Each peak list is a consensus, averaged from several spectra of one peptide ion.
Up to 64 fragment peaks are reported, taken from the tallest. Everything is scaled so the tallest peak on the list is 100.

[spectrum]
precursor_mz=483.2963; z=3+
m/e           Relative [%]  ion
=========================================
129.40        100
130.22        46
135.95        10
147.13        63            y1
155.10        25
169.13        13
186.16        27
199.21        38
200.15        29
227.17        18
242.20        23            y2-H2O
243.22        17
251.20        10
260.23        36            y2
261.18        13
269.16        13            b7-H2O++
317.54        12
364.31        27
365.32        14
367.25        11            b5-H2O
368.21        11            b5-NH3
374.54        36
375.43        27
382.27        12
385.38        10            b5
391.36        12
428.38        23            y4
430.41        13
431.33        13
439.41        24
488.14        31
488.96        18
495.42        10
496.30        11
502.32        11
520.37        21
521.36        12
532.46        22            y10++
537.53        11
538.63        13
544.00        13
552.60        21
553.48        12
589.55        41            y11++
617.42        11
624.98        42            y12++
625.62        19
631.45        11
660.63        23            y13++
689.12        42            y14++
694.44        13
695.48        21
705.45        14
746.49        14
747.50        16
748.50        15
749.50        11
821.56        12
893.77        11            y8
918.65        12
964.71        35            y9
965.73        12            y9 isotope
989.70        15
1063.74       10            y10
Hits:
1. AGAANVAVRPLPALK (99%)
Mods: none | Elemental formula: C65H114N20O17 | Monoisotopic mass: 1446.8671 Da | Intensity explained: 32% | Cleavages seen: 10 of 14 | Residues whose order the peaks leave open: V8-L11, P12-A13

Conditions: Species: Zea mays. The fragmentation method was HCD. Low-resolution MS/MS; allow 0.5 m/z on fragment masses.